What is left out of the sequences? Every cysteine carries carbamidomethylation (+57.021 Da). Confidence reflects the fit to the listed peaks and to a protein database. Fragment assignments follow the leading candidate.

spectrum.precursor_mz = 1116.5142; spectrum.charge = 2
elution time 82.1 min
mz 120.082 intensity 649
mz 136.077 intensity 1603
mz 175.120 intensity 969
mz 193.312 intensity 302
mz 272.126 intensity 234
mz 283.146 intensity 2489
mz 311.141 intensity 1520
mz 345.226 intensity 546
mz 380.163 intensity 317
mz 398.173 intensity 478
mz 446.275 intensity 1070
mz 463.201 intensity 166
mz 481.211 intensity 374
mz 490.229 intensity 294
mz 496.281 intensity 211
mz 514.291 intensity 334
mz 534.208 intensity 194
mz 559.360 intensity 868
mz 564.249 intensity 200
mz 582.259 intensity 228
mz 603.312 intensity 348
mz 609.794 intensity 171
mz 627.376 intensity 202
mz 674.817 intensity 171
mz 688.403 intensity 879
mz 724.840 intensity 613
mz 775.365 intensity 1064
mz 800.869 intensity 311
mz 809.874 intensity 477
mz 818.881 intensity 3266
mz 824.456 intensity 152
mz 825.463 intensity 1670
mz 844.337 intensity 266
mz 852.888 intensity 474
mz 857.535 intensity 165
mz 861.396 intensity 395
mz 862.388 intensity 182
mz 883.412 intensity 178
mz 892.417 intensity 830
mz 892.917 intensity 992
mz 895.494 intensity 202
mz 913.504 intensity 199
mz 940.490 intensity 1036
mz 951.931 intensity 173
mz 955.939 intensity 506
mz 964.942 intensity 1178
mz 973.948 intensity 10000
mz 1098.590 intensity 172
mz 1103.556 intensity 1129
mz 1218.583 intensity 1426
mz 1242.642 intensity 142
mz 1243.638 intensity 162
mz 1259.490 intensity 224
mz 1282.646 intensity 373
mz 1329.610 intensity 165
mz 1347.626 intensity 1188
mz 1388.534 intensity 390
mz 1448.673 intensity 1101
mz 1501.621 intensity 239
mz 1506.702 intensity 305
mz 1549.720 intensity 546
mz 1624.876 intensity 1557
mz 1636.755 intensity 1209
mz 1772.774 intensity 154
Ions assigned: {"imm F": 120.082, "imm Y": 136.077, "y1": 175.120, "internal YF-CO": 283.146, "internal YF": 311.141, "y3": 345.226, "internal YFS-H2O": 380.163, "internal YFS": 398.173, "y4": 446.275, "y5": 559.360, "y10^2": 609.794, "y6": 688.403, "y12^2": 724.840, "y13^2": 775.365, "y14-H2O^2": 809.874, "y14^2": 818.881, "y7": 825.463, "y15-H2O^2": 883.412, "y15^2": 892.417, "y15^2 iso1": 892.917, "y8": 940.490, "y16-H2O^2": 964.942, "y16^2": 973.948, "y9": 1103.556, "y10": 1218.583, "y11-H2O": 1329.610, "y11": 1347.626, "y12": 1448.673, "y13": 1549.720, "y14": 1636.755}
Ranked matches:
1. [Carbamyl]-GGKYFSTTEDYDHEITGLR | fairly confident
PTMs: carbamylation on the N-terminus
Molecular formula: C97H142N26O35
Calculated mass: 2231.0131 Da
Explained intensity: 80%
Backbone bonds with an ion: 15 of 18
Protein match: Pancreatic adenocarcinoma up-regulated factor (ZG16B, Q96DA0)
Organism: Homo sapiens
Observed mass: 2231.014 Da

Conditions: Sample origin: Homo sapiens. Sample conditions: material: saliva; clinical group: healthy; fraction: 3. Frag. method: HCD.